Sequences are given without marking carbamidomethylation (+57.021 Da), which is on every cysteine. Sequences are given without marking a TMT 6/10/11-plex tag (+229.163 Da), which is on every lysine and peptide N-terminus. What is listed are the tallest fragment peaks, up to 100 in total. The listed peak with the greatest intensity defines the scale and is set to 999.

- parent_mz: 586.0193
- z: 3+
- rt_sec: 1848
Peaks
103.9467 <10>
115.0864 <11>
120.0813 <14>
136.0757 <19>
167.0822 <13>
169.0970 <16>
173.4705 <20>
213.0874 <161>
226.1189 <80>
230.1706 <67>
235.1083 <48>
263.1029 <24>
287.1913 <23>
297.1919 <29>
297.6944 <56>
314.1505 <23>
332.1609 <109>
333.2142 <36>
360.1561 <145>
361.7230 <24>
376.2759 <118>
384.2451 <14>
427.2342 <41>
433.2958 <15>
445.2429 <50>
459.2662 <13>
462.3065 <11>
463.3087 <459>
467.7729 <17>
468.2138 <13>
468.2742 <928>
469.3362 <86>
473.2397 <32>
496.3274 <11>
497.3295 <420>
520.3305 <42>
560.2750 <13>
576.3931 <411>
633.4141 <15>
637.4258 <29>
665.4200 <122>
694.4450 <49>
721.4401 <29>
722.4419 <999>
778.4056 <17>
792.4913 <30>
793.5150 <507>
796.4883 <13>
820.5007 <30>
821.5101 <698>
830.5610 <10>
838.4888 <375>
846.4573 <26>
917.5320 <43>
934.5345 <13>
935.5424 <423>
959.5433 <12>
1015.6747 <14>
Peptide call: GPIPAGVPN[Deamidated]FLSK
How sure: confident, 98%
Elemental formula: C77[13C]8H136N16[15N]2O21
Calculated mass: 1755.0337 Da
Error: +1.4 ppm
Bond coverage: 10 of 12
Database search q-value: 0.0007
Protein: FAS1 domain-containing protein (CHLRE_09g394200v5, A0A2K3DDA0)
Measured neutral mass: 1755.036 Da
Residues whose order the peaks leave open: P4-A5, N9-F10
Matched peaks:
376.2759  y1
463.3087  y2
576.3931  y3
838.4888  y5
935.5424  y6
468.2742  y6++
287.1913  b1
384.2451  b2
497.3295  b3
665.4200  b5
722.4419  b6
821.5101  b7
917.5320  y6-H2O
459.2662  y6-H2O++
469.3362  a3
637.4258  a5
694.4450  a6
793.5150  a7
169.0970  internal PA
213.0874  internal PN[Deamidated]
226.1189  internal PAG
235.1083  internal N[Deamidated]F-CO
263.1029  internal N[Deamidated]F
360.1561  internal PN[Deamidated]F
473.2397  internal PN[Deamidated]FL
560.2750  internal PN[Deamidated]FLS
120.0813  Imm-F
230.1706  intact tag

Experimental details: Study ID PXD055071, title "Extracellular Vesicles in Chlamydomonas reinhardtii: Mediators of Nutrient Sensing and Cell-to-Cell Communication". Biological source: Chlamydomonas reinhardtii. Peptides were generated by digestion with trypsin. MS2 spectra: HCD, acquired on Orbitrap Fusion.